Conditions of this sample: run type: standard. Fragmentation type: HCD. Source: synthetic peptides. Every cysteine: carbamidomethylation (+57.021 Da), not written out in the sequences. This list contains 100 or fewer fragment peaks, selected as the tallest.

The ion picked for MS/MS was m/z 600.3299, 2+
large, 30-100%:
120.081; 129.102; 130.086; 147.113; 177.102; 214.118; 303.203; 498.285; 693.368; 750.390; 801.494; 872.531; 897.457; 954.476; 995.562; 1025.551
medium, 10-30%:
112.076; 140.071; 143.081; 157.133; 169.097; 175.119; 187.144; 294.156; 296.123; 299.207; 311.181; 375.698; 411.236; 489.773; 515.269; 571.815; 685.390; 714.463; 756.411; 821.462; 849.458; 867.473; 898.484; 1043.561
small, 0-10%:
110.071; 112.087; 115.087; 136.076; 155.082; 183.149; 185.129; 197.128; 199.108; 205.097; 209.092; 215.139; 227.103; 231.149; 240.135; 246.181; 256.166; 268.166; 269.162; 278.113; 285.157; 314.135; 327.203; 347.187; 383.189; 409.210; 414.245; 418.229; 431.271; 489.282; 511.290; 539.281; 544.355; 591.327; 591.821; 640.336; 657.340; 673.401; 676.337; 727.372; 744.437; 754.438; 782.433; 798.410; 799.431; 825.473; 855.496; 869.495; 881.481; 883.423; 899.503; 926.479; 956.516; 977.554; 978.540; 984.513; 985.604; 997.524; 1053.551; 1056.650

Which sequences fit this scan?
GFPGRPGLDGVK (confidence 99%)

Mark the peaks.
ion	m/z
y1	147.113
y2	246.181
y3	303.203
y4	418.229
y7	685.390
y10	995.562
y10^2+	498.285
y11^2+	571.815
b2	205.097
b5	515.269
b8	782.433
b9	897.457
b10	954.476
b11	1053.551
y1-H2O	129.102
y1-NH3	130.086
y9-NH3	881.481
y10-H2O	977.554
y10-NH3	978.540
y10-H2O^2+	489.282
y10-NH3^2+	489.773
a2	177.102
a8	754.438
a10	926.479
a11	1025.551
p-H2O^2+	591.327
p-NH3^2+	591.821
int PG	155.082
int PGL	268.166
int PGR	311.181
int PGLD	383.189
int PGLDGV	539.281
imm. R-NH3	112.087
imm. F	120.081
Apparently also in the isolation window: AAAIASGLIRQK (2+), giving b2 143.081, b3 214.118, b4 327.203, y3 431.271, y4 544.355, y6 714.463, y7 801.494, y8 872.531, y10 1056.650